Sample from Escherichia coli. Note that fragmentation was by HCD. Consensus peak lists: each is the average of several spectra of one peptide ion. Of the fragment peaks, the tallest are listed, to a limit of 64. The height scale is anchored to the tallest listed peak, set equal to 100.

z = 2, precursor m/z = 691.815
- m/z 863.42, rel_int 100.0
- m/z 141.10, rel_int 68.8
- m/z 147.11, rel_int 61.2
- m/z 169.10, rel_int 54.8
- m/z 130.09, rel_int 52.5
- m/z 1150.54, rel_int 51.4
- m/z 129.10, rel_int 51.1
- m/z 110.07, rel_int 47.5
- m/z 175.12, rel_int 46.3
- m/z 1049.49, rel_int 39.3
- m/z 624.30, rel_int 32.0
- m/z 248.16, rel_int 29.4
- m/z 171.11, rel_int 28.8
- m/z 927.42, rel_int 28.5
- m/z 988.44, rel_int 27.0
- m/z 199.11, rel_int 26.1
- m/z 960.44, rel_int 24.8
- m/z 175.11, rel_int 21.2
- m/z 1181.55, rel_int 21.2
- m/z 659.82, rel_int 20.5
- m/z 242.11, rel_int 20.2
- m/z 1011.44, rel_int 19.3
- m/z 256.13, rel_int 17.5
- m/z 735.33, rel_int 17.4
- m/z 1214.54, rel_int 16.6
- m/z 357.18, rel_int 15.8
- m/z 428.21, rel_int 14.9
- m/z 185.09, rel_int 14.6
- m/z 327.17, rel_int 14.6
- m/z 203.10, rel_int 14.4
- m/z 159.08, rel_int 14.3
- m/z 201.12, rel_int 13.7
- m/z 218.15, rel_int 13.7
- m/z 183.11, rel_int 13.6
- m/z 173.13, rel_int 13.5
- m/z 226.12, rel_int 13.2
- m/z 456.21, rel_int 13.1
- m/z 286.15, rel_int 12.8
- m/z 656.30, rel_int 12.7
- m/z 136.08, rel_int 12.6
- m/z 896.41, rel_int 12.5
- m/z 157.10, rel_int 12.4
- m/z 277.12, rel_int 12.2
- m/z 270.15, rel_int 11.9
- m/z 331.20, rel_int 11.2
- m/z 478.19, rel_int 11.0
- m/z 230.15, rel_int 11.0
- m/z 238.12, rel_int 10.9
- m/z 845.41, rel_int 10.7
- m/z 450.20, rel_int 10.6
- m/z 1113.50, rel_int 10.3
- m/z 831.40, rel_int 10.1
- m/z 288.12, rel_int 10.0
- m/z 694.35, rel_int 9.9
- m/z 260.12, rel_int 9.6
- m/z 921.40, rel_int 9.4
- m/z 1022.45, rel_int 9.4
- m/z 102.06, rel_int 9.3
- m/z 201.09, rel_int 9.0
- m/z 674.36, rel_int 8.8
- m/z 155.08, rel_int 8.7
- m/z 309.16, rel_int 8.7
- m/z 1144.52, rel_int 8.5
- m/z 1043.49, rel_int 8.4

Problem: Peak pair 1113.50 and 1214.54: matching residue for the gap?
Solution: With a residue mass of 101.05, threonine (T) matches the gap of 101.04.

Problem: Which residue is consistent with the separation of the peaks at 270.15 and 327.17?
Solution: The residue matching the gap of 57.02 is glycine (G), residue mass 57.02.

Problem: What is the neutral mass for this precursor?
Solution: Evaluating 2 × (m/z − 1.00728) gives 1381.615 Da.

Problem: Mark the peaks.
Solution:
| m/z | ion |
|---|---|
| 147.11 | y1 +K |
| 248.16 | y2 +T |
| 927.42 | y9 |
| 1113.50 | y11 +GE |
| 1214.54 | y12 +T |
| 656.30 | y13^2 +P |
| 169.10 | b2 +AP |
| 270.15 | b3 +T |
| 327.17 | b4 +G |
| 456.21 | b5 +E |
| 624.30 | b7 +PA |
| 988.44 | b11 |
| 129.10 | y1-18 |
| 130.09 | y1-17 |
| 230.15 | y2-18 |
| 331.20 | y3-64 |
| 863.42 | y9-64 |
| 1049.49 | y11-64 |
| 1150.54 | y12-64 |
| 309.16 | b4-18 |
| 141.10 | a2 |
| 428.21 | a5 |
| 960.44 | a11 |
| 659.82 | precursor-64^2 |
| 238.12 | int PTG-18 |
| 256.13 | int PTG |
| 288.12 | int TGE |
| 102.06 | immonium E |

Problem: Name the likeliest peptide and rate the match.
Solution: APTGEPAAAAEM[+15.9949]TK with a sodium ion in place of a proton (+21.982 Da) (unlocalised)
Est. probability: 99%

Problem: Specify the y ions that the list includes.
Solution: y1, y2, y9, y11, y12 and y13.